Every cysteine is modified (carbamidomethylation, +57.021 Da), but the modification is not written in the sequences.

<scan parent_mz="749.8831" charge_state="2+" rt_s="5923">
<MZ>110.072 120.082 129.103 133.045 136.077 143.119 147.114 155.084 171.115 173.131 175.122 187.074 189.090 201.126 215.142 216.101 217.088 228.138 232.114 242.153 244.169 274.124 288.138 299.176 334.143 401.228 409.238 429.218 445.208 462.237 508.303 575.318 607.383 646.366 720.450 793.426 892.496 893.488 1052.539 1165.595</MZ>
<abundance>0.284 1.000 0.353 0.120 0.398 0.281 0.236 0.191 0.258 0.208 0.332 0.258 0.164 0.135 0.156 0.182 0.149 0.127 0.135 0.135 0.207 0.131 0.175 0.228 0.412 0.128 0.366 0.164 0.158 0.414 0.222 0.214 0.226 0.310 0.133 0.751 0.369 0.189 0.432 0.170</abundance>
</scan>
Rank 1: EGFLCVFAINNSK
Confidence: almost certain, 99%
Molecular formula: C67H103N17O20S | Calculated mass: 1497.7286 Da | Mass error: +15.4 ppm | Explained intensity: 56% | Cleavages seen: 9 of 12 | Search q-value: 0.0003
What each peak is: immonium F (120.082); y(1)-H2O (129.103); immonium C(cam) (133.045); y(1) (147.114); b(2) (187.074); int. IN (228.138); int. LC (274.124); int. AIN (299.176); b(3) (334.143); b(4)-H2O (429.218); y(4)-NH3 (445.208); y(4) (462.237); y(5) (575.318); y(6) (646.366); y(7) (793.426); y(8) (892.496); y(9) (1052.539); y(10) (1165.595)

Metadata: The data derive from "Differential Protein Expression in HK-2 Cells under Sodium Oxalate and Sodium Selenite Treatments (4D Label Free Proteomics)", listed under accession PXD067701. Organism: Homo sapiens. Peptides were generated by digestion with trypsin. Instrument used: Q Exactive. Fragmentation used: HCD.